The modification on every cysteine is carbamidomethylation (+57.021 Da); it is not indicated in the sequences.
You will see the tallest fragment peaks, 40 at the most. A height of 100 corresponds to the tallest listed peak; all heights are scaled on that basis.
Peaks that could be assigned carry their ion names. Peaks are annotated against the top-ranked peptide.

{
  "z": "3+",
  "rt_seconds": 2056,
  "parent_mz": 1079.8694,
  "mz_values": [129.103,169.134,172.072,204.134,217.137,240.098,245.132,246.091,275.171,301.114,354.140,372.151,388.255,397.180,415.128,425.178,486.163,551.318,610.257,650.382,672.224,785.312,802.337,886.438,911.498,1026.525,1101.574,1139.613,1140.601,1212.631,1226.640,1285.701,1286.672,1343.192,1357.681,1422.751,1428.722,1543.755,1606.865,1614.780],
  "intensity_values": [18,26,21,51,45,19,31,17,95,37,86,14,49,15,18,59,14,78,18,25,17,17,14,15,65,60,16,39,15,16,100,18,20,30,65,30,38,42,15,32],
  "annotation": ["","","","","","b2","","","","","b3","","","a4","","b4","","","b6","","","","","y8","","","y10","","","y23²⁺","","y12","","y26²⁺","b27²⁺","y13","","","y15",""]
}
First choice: [-17.0265]-QQNAQGGFSSTQDTVVALHALSKYGAATFTR (high)
Modifications: cyclisation to pyroglutamate on the N-terminus | Calculated mass: 3236.5851 Da | Share of listed intensity explained: 29% | Backbone bonds with an ion: 12 of 30 | Organism: Homo sapiens | Neutral mass: 3236.586 Da | Residues the ladder does not order: Q1-Q2, G7-F8, S9-V16, A17-L18, A20-L21, S22-K23, Y24-A27, T28-R31
Probably mixed in: IMNGEADAMSLDGGFVYIAGK, 2+, precursor 1080.01. Ions: 204.13 y2, 245.13 b2, 275.17 y3, 388.26 y4, 551.32 y5, 802.34 b8, 911.50 y9, 1026.53 y10, 1139.61 y11, 1226.64 y12, 1428.72 y14, 1543.76 y15, 1614.78 y16

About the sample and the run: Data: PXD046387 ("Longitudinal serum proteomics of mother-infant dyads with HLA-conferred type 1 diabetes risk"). Derived from Homo sapiens. Conditions of this sample: material: serum; clinical group: HLA-conferred type 1 diabetes risk. Peptides were generated by digestion with trypsin. The peptide ions were fragmented by HCD; the mass spectrometer was Q Exactive HF.